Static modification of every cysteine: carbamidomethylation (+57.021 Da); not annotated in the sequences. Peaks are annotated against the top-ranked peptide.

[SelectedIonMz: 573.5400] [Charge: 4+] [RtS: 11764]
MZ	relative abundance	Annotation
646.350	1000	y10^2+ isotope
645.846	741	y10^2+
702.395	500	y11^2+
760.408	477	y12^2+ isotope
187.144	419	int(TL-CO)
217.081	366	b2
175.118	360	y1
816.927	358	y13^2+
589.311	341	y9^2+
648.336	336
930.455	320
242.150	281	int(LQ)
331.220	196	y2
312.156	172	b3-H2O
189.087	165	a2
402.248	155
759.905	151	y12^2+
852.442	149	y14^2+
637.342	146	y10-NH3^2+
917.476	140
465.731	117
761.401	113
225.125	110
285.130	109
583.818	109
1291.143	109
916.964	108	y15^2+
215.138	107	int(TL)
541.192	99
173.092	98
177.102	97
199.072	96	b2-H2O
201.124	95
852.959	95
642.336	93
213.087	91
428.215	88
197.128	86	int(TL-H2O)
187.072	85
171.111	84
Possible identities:
1) DTLQEANDILNNLKDFDRR at M+1 [85%]
Modified residues: none
Formula: C96H156N30O35
Cleavages seen: 10 of 18
Source protein: Laminin subunit gamma-1 (LAMC1, P11047)
Location: 1358-1376
Measured neutral mass: 2290.131 Da (M+1 peak)
Residues whose order the peaks leave open: D1-T2, L3-Q4, N11-D17

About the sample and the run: The sample was obtained from Homo sapiens. The sample: material: saphenous vein tissue; clinical group: normal saphenous vein; extract: 4 M guanidine hydrochloride extract. The enzyme used for digestion was trypsin. Precursors were fragmented using HCD.